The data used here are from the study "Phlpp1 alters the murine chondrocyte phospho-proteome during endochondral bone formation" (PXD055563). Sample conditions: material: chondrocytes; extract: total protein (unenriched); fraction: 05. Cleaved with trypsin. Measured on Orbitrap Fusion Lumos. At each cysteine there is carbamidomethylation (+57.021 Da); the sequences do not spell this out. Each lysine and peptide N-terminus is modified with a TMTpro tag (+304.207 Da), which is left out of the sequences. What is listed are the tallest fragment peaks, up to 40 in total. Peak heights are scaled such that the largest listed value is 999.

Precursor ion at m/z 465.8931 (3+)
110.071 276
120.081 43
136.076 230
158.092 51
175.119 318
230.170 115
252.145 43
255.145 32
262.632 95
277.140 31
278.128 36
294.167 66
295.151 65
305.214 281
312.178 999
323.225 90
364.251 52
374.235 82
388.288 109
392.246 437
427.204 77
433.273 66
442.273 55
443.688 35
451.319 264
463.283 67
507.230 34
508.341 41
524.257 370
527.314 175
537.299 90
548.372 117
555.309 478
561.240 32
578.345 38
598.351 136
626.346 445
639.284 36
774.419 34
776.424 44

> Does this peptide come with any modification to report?
No modifications to list.

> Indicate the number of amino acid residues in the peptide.
Residues: 9.

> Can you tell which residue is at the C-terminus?
The residue is arginine (R).

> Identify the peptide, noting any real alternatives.
1) SYAMDPDHR, probability 99%

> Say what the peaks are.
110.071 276 imm. H
120.081 43 ?
136.076 230 imm. Y
158.092 51 y1-NH3
175.119 318 y1
230.170 115 ?
252.145 43 ?
255.145 32 ?
262.632 95 y4²⁺
277.140 31 ?
278.128 36 ?
294.167 66 y2-H2O
295.151 65 y2-NH3
305.214 281 cleaved tag
312.178 999 y2
323.225 90 ?
364.251 52 a1
374.235 82 ?
388.288 109 ?
392.246 437 b1
427.204 77 y3
433.273 66 ?
442.273 55 ?
443.688 35 ?
451.319 264 ?
463.283 67 ?
507.230 34 y4-NH3
508.341 41 ?
524.257 370 y4
527.314 175 a2
537.299 90 b2-H2O
548.372 117 ?
555.309 478 b2
561.240 32 ?
578.345 38 ?
598.351 136 a3
626.346 445 b3
639.284 36 y5
774.419 34 ?
776.424 44 ?

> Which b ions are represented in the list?
b1, b2 and b3.

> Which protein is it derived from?
AP-3 complex subunit beta-1 (Ap3b1, Q9Z1T1), residues 291 to 299.

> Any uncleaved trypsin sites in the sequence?
The peptide contains none.

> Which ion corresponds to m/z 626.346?
mz=626.346; ion=b3; description=the first 3 residues (SYA), charge 1+